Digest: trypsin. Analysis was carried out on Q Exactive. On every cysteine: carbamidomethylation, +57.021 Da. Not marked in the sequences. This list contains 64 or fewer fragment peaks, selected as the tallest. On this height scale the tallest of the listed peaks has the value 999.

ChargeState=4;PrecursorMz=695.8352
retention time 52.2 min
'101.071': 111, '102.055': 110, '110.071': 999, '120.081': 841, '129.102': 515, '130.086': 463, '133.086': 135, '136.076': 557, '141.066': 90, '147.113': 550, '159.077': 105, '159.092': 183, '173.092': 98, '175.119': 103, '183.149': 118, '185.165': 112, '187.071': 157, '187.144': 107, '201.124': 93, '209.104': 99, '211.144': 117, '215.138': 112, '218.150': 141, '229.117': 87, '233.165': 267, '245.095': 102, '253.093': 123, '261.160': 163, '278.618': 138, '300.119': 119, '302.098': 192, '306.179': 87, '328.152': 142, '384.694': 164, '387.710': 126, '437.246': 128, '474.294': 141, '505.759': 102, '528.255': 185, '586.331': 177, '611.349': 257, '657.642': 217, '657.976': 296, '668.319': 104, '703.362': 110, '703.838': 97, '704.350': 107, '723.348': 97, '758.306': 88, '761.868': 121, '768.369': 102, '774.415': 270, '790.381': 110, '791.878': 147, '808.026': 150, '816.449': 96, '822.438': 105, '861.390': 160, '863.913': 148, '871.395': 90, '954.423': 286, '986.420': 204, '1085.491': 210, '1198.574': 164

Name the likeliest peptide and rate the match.
ADDATHFLDVIHAAEDADVYHDLVK, 99%

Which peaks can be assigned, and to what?
imm H at 110.07, imm F at 120.08, imm Y at 136.08, y1 at 147.11, y1-H2O at 129.10, y1-NH3 at 130.09, b18++ at 954.42, y6 at 774.42, internal FL-CO at 233.17, y5 at 611.35, b10 at 1085.49, b9 at 986.42, b3 at 302.10, y14+++ at 528.26, b11 at 1198.57, internal FL at 261.16, b16++ at 861.39, b2 at 187.07, b22+++ at 808.03, y14++ at 791.88, y4 at 474.29, y7++ at 437.25, y6++ at 387.71, internal HD at 253.09, imm E at 102.06, a2 at 159.08, b12++ at 668.32, internal HA at 209.10, internal AT at 173.09, b13++ at 703.84, y13++ at 723.35, internal LD-CO at 201.12, b8 at 871.40, b7 at 758.31, y5++ at 306.18, internal LD at 229.12

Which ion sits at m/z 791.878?
You are looking at y14++ at m/z 791.878, which corresponds to the last 14 residues (HAAEDADVYHDLVK), charge 2+.

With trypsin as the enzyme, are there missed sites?
Zero missed sites.